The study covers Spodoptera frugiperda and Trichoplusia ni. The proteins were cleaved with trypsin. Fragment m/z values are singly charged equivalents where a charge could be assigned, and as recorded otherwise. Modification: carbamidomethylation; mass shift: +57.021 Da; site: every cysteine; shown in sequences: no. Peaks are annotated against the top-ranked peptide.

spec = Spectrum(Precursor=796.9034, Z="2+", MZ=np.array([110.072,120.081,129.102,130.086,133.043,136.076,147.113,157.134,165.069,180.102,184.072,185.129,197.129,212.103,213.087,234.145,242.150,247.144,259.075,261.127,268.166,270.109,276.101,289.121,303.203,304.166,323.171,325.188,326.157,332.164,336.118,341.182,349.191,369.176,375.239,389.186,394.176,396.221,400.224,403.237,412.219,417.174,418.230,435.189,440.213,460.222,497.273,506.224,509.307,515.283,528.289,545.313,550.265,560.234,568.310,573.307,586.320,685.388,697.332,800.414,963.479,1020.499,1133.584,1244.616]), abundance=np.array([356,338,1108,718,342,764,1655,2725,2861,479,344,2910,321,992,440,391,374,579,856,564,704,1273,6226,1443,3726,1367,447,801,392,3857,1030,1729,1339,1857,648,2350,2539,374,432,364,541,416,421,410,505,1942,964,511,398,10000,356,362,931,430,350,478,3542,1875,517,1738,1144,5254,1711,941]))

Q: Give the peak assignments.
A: y1 (147.113), y3 (303.203), y4 (418.230), y5 (515.283), y6 (586.320), y7 (685.388), y8 (800.414), y9 (963.479), y10 (1020.499), y11 (1133.584), b2 (185.129), b3 (332.164), b4 (460.222), b5 (573.307), y1-H2O (129.102), y1-NH3 (130.086), y5-H2O (497.273), y6-H2O (568.310), y12-NH3 (1244.616), b3-CH4SO (268.166), b4-CH4SO (396.221), b5-CH4SO (509.307), a2 (157.134), a3 (304.166), a5 (545.313), int PD (213.087), int QL (242.150), int IM[+15.9949] (261.127), int PDG (270.109), int M[+15.9949]Q (276.101), int GYD (336.118), int PDGV (369.176), int IM[+15.9949]Q (389.186), int GYDV (435.189), imm. Y (136.076)

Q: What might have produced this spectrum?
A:
  AIM[+15.9949]QLGYDVAPDGVK, probability 99%

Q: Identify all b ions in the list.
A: b2, b3, b4 and b5.

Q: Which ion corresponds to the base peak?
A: The peak at m/z 515.283 is the ion y5, which here means the last 5 residues (PDGVK), charge 1+.

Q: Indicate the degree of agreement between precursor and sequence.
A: Error in ppm: +0.4 (calculated m/z 796.9031).